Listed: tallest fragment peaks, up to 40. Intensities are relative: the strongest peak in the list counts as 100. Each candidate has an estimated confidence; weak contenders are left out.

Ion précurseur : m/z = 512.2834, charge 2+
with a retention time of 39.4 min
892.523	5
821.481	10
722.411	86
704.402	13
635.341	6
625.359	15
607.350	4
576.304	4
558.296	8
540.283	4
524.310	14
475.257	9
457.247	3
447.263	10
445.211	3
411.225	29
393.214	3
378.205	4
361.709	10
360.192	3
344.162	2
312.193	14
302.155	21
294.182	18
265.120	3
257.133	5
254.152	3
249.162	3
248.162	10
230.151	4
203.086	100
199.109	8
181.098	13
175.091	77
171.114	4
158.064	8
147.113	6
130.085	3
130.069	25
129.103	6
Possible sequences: {"MAVPTIYTK": "99%"}
Modified residues: none
Chemical formula: C47H78N10O13S
Monoisotopic mass: 1022.5471 Da
Precursor error: +5.1 ppm
Bonds covered: 8 of 8
Source protein: Malonate--CoA ligase ACSF3, mitochondrial (ACSF3, Q4G176)
Location: 291-299
Organism: Homo sapiens
Order taken from the database: none
Assigned peaks:
- b2, 203.086
- y6, 722.411
- a2, 175.091
- y3, 411.225
- b3, 302.155
- internal PTI-H2O, 294.182
- y5, 625.359
- internal PTI, 312.193
- y4, 524.310
- internal PT-H2O, 181.098
- y6-H2O, 704.402
- y2, 248.162
- y7, 821.481
- y6++, 361.709
- internal PTIY, 475.257
- internal PT, 199.109
- y1-H2O, 129.103
- y1, 147.113
- y8, 892.523
- internal AV, 171.114
- y5-H2O, 607.350
- internal PTIYT, 576.304
- internal TIY, 378.205
- y2-H2O, 230.151
- y3-H2O, 393.214
- y1-NH3, 130.085
- internal TIY-H2O, 360.192
- internal YT, 265.120

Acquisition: The biological source of the sample is Homo sapiens. Fragmented by HCD.